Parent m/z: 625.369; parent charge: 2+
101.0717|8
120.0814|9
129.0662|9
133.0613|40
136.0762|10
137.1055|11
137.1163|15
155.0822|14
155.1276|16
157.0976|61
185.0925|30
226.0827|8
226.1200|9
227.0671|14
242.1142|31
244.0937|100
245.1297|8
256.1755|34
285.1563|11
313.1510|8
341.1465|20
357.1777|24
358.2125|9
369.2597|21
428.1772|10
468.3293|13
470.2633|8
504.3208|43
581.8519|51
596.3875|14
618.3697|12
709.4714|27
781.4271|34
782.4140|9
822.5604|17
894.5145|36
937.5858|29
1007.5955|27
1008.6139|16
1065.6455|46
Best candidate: SPGADLLQVLTK(+8) (very high)
Modified residues: a heavy SILAC label on K12; Formula: C49[13C]6H96N12[15N]2O18; Calculated monoisotopic mass: 1248.7169 Da; Bonds covered: 11 of 11; From protein: Triokinase/FMN cyclase (TKFC, Q3LXA3); Protein positions: 511-522; Precursor neutral mass: 1248.723 Da
Interpreted peaks: [(101.0717, "immonium Q"), (129.0662, "internal-GA"), (137.1163, "y1-H2O"), (155.0822, "internal-PG"), (155.1276, "y1"), (157.0976, "a2"), (185.0925, "b2"), (226.1200, "internal-PGA"), (242.1142, "b3"), (244.0937, "internal-GAD"), (256.1755, "y2"), (285.1563, "a4"), (313.1510, "b4"), (341.1465, "internal-PGAD"), (357.1777, "internal-GADL"), (369.2597, "y3"), (428.1772, "b5"), (468.3293, "y4"), (470.2633, "internal-DLLQ"), (581.8519, "y11^2"), (596.3875, "y5"), (709.4714, "y6"), (782.4140, "b8"), (822.5604, "y7"), (937.5858, "y8"), (1008.6139, "y9"), (1065.6455, "y10")]

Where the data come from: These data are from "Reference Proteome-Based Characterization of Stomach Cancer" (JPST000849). Taxonomy: Homo sapiens. Conditions of this sample: strain: SNU-16; material: cells; health: stomach cancer; fraction: fraction 6. Enzyme: trypsin. Instrument: Q Exactive (fragmentation by HCD).